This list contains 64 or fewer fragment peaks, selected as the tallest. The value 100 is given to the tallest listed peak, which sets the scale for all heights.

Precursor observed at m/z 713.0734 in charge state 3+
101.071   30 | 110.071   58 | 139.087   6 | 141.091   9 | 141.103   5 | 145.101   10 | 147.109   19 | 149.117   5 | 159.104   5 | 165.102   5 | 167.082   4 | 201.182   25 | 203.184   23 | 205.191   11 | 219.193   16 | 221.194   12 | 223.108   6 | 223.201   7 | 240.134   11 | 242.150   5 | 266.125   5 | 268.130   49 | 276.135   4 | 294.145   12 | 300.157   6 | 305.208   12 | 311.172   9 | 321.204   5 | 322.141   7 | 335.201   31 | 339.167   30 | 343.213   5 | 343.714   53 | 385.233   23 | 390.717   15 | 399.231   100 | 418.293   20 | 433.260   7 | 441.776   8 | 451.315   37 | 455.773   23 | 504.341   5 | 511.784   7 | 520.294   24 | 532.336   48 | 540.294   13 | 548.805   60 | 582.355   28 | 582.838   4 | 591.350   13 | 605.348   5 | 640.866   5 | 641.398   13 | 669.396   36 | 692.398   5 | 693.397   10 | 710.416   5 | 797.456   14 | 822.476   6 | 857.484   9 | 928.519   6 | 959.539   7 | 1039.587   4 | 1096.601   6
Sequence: [iTRAQ8plex]-LNHQLEGLAFQMK[iTRAQ8plex] (secure)
Precursor mass error: +0.4 ppm | Share of listed intensity explained: 58% | Backbone bonds with an ion: 12 of 12 | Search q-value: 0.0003
Labelled peaks:
101.071   30 imm Q | 110.071   58 imm H | 139.087   6 ? | 141.091   9 ? | 141.103   5 ? | 145.101   10 ? | 147.109   19 ? | 149.117   5 ? | 159.104   5 ? | 165.102   5 ? | 167.082   4 ? | 201.182   25 ? | 203.184   23 ? | 205.191   11 ? | 219.193   16 ? | 221.194   12 ? | 223.108   6 ? | 223.201   7 ? | 240.134   11 ? | 242.150   5 internal QL | 266.125   5 internal HQ | 268.130   49 ? | 276.135   4 internal FQ | 294.145   12 ? | 300.157   6 internal LEG | 305.208   12 ? | 311.172   9 ? | 321.204   5 ? | 322.141   7 ? | 335.201   31 b_3^2 | 339.167   30 ? | 343.213   5 ? | 343.714   53 ? | 385.233   23 ? | 390.717   15 b_4-NH3^2 | 399.231   100 b_4^2 | 418.293   20 b_1 | 433.260   7 ? | 441.776   8 ? | 451.315   37 y_1 | 455.773   23 b_5^2 | 504.341   5 a_2 | 511.784   7 b_6-NH3^2 | 520.294   24 b_6^2 | 532.336   48 b_2 | 540.294   13 b_7-NH3^2 | 548.805   60 b_7^2 | 582.355   28 y_2 | 582.838   4 ? | 591.350   13 ? | 605.348   5 b_8^2 | 640.866   5 b_9^2 | 641.398   13 a_3 | 669.396   36 b_3 | 692.398   5 ? | 693.397   10 ? | 710.416   5 y_3 | 797.456   14 b_4 | 822.476   6 ? | 857.484   9 y_4 | 928.519   6 y_5 | 959.539   7 ? | 1039.587   4 b_6 | 1096.601   6 b_7

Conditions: Organism of origin: Capra hircus. Conditions of this sample: strain: Anhui white goat; material: ovary; itraq mix: prepubertal and pubertal ovaries. Digestion: trypsin. Recorded on Q Exactive HF.